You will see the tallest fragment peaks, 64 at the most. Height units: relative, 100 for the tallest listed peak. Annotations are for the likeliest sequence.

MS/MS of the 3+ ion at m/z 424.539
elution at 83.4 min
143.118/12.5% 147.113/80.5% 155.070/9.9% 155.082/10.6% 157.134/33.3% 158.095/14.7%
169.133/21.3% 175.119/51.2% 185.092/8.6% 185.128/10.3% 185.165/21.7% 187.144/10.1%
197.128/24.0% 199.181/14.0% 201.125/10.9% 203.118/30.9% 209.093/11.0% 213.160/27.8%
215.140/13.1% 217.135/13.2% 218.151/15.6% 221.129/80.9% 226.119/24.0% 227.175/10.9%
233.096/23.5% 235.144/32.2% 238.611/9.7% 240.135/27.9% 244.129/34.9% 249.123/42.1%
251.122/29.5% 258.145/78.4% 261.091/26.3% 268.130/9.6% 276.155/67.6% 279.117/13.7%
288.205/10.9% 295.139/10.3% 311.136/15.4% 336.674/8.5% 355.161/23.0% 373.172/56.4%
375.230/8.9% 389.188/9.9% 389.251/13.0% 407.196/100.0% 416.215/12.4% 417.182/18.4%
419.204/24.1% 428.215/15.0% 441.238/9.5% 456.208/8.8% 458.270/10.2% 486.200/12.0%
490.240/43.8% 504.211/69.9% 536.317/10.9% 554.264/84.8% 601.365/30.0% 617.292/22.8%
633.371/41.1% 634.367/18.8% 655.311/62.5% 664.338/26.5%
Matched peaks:
y1	147.113
int. LT-CO	187.144
int. LT-H2O	197.128
int. LT	215.140
int. TF-CO	221.129
b2-H2O	226.119
int. EM-CO	233.096
b2	244.129
int. TF	249.123
int. FM-CO	251.122
y2-H2O	258.145
int. EM	261.091
y2	276.155
int. FM	279.117
b3-H2O	355.161
b3	373.172
y3-H2O	389.188
y3	407.196
b4-H2O	486.200
b4	504.211
y4	554.264
b5	617.292
y5	655.311
Sequence: DKEMLTFMEK
P(correct): 99%
Lower-ranked matches: nothing close
Mods: none | Chemical formula: C55H90N12O18S2 | Calculated mass: 1270.5937 Da | Share of listed intensity explained: 57% | Backbone bonds with an ion: 8 of 9 | Measured neutral mass: 1270.595 Da | Order not shown by the fragments: D1-K2

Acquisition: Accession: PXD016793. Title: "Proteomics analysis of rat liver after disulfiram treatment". The sample analysed here came from Rattus norvegicus. The sample: strain: Sprague-Dawley; material: liver; treatment: disulfiram; dose: 100 mg/kg body weight; medium: standard diet; time: 12 weeks. Digest: trypsin. Setup: Q Exactive, HCD.